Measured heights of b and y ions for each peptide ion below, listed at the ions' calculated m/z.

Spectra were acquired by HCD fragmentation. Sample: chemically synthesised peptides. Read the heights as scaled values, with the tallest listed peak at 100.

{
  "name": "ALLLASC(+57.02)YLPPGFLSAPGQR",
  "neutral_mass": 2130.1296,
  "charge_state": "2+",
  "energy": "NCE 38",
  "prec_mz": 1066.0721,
  "mz_values": [1126.600, 298.213, 457.252, 185.128, 1029.548, 1239.684, 175.119, 615.321, 1403.739, 1402.748, 1030.553, 411.297, 528.289, 1562.778, 515.277, 482.334, 1649.810, 932.495],
  "intensity_values": [100.0, 32.1, 25.5, 22.8, 12.3, 10.2, 9.5, 9.2, 7.0, 6.4, 6.0, 5.4, 5.2, 5.2, 4.8, 4.7, 4.5, 4.4],
  "assignment": ["y11", "b3", "y4", "b2", "y10", "y12", "y1", "y6", "b13", "y13", "y19^2", "b4", "y5", "y14", "y10^2", "b5", "y15", "y9"]
}

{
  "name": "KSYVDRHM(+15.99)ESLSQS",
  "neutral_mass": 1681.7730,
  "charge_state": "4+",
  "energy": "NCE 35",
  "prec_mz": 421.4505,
  "mz_values": [106.050, 625.285, 417.193, 593.293, 581.769, 388.182, 681.827, 443.730, 379.198, 517.248, 652.799, 483.898, 216.134, 345.168, 725.343, 886.453, 454.887, 749.394, 234.108, 296.156, 297.150],
  "intensity_values": [100.0, 67.6, 49.5, 29.8, 21.2, 20.2, 17.7, 12.2, 7.2, 6.8, 6.5, 6.3, 6.1, 3.2, 3.1, 1.8, 1.6, 1.4, 1.1, 1.1, 0.6],
  "assignment": ["y1", "b10^2", "b10^3", "b5", "b9^2", "b9^3", "b11^2", "b7^2", "b3", "b8^2", "y11^2", "b12^3", "b2", "b8^3", "b12^2", "b7", "b11^3", "b6", "y2", "b7^3", "b5^2"]
}

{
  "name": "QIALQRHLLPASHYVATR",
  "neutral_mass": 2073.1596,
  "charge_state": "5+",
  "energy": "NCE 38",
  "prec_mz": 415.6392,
  "mz_values": [609.336, 446.272, 175.119, 347.204, 373.701, 833.426, 501.262, 746.394, 904.464, 452.735, 417.217, 276.167, 710.431, 242.150, 1001.516, 424.248, 847.490],
  "intensity_values": [100.0, 73.2, 50.7, 43.5, 30.2, 27.5, 27.0, 20.1, 18.8, 17.0, 15.3, 9.9, 7.8, 5.7, 5.5, 4.6, 3.9],
  "assignment": ["y5", "y4", "y1", "y3", "y6^2", "y7", "y9^2", "y6", "y8", "y8^2", "y7^2", "y2", "b6", "b2", "y9", "b7^2", "b7"]
}

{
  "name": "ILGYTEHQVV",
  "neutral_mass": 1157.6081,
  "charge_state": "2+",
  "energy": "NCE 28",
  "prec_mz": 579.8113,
  "mz_values": [932.447, 227.175, 1045.531, 712.362, 482.272, 284.197, 875.426, 942.468, 471.738, 611.315, 523.269, 118.086, 1041.536, 345.213, 814.409, 217.155, 447.260, 521.272],
  "intensity_values": [100.0, 38.9, 24.0, 11.0, 10.8, 10.4, 7.8, 6.5, 5.0, 4.0, 3.8, 3.8, 2.8, 2.4, 2.0, 1.9, 1.1, 1.1],
  "assignment": ["y8", "b2", "y9", "y6", "y4", "b3", "y7", "b8", "b8^2", "y5", "y9^2", "y1", "b9", "y3", "b7", "y2", "b4", "b9^2"]
}